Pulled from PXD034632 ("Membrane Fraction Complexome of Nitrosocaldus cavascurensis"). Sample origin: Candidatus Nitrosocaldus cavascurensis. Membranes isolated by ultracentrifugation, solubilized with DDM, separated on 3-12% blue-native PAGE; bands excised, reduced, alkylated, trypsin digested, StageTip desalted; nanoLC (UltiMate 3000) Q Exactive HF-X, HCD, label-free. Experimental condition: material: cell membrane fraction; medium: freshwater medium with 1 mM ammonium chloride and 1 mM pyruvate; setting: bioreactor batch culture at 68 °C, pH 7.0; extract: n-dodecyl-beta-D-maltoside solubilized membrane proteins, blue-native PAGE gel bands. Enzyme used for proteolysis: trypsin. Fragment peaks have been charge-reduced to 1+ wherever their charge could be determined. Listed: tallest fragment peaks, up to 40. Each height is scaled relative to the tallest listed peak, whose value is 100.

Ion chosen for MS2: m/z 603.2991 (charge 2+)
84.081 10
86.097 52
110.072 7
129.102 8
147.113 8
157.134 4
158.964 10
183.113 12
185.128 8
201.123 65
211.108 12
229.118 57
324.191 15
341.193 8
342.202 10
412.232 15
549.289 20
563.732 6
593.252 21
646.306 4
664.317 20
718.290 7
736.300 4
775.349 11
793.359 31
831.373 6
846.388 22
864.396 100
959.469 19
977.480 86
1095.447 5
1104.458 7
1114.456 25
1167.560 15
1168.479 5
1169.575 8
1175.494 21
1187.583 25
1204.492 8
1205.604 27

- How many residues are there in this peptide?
  Number of residues: 11.

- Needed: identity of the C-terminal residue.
  Lysine, symbol K.

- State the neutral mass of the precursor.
  1204.584 Da, which is the difference m/z − 1.00728 multiplied by 2.

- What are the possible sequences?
    EVIAEDHAGHK (near certain, 99%)

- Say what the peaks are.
  y_8	864.396
y_9	977.480
a_2	201.123
b_2	229.118
imm L/I	86.097
y_7	793.359
precursor	1205.604
y_8-H2O	846.388
y_6	664.317
y_5	549.289
y_9-H2O	959.469
y_4	412.232
b_3-H2O	324.191
b_2-H2O	211.108
y_7-H2O	775.349
b_3	342.202
imm K-NH3	84.081
y_1	147.113
y_1-H2O	129.102
int. IA	185.128
y_3	341.193
imm H	110.072
y_6-H2O	646.306
int. IA-CO	157.134

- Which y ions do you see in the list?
  y1, y3, y4, y5, y6, y7, y8 and y9.

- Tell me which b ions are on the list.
  b2 and b3.